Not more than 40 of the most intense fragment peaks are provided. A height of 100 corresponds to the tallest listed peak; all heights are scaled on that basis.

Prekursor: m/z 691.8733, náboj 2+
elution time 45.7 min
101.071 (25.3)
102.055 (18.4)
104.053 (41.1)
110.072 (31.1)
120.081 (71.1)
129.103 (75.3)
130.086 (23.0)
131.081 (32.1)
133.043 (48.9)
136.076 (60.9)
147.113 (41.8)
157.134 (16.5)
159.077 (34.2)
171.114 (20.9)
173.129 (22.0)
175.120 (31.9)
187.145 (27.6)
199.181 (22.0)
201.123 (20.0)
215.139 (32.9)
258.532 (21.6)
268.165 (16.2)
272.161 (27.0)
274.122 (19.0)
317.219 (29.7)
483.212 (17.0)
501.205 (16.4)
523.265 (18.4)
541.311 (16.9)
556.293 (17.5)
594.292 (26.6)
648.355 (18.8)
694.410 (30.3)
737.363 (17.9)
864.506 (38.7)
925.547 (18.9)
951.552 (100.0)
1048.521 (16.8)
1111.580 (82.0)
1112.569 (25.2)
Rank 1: SAIC(+57.02)SGLTYLGIK 0.99
PTMs: carbamidomethylation on C4
Error: +3.3 ppm
Intensity explained: 58%
Organism: Pseudoramibacter alactolyticus
Residues the ladder does not order: S5-L7, T8-L10, G11-I12
Explained peaks:
- y1-H2O, 129.10
- y1-NH3, 130.09
- a2, 131.08
- immonium C(cam), 133.04
- immonium Y, 136.08
- y1, 147.11
- b2, 159.08
- int. GL, 171.11
- int. LT-CO, 187.15
- int. LT, 215.14
- b3, 272.16
- int. IC(+57.02), 274.12
- y3, 317.22
- y10++, 556.29
- y12++, 648.36
- y6, 694.41
- y9, 951.55
- b10-H2O, 1048.52
- y10, 1111.58

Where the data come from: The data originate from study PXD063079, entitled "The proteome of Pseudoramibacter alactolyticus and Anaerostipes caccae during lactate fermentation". The study's record names Anaerostipes caccae and Pseudoramibacter alactolyticus. Experimental condition: material: cells; time: mid-exponential phase. Digestion was done with trypsin. The peptide ions were fragmented by HCD; the mass spectrometer was Q Exactive.